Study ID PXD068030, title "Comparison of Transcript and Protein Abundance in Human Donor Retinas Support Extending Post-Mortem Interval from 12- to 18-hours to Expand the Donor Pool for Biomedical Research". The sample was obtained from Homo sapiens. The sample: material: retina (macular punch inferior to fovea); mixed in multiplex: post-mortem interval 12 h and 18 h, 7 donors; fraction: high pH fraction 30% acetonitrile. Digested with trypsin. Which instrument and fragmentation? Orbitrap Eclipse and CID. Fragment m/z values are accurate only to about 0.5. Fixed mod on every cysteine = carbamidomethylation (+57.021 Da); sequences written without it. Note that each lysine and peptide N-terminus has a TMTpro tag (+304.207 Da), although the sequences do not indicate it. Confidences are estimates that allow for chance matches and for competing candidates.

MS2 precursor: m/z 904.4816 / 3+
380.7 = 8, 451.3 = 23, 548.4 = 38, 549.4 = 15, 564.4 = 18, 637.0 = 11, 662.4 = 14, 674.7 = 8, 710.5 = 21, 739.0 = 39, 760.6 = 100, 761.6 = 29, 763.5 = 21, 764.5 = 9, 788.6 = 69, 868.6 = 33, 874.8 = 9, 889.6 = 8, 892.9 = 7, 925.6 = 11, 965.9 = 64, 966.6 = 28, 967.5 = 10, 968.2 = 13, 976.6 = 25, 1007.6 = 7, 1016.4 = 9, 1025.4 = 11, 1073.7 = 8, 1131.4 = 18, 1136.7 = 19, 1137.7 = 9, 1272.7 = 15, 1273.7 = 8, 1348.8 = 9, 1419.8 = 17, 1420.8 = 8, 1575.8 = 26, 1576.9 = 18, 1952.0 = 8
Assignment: VVDTFQDYFGVCSEPVIK [fairly high]
Molecular formula: C112[13C]14H193N23[15N]4O36S
Monoisotopic mass: 2710.4173 Da
Precursor mass error: +2.1 ppm
Bond coverage: 10 of 17
Protein match: AP-3 complex subunit mu-2 (AP3M2, P53677)
Position in protein: 86-103
Organism: Homo sapiens
Peaks accounted for: y4^2 at 380.7, y1 at 451.3, y2 at 564.4, b8^2 at 637.0, b9^2 at 710.5, b10^2 at 739.0, y4 at 760.6, y4 iso1 at 761.6, b11^2 at 788.6, b12^2 at 868.6, y5 at 889.6, a6 at 966.6, y6 at 976.6, b15^2 at 1025.4, b17^2 at 1131.4, y7 at 1136.7, y7 iso1 at 1137.7, b8 at 1272.7, b8 iso1 at 1273.7, b9 at 1419.8, b9 iso1 at 1420.8, b11 at 1575.8, b11 iso1 at 1576.9, b14 at 1952.0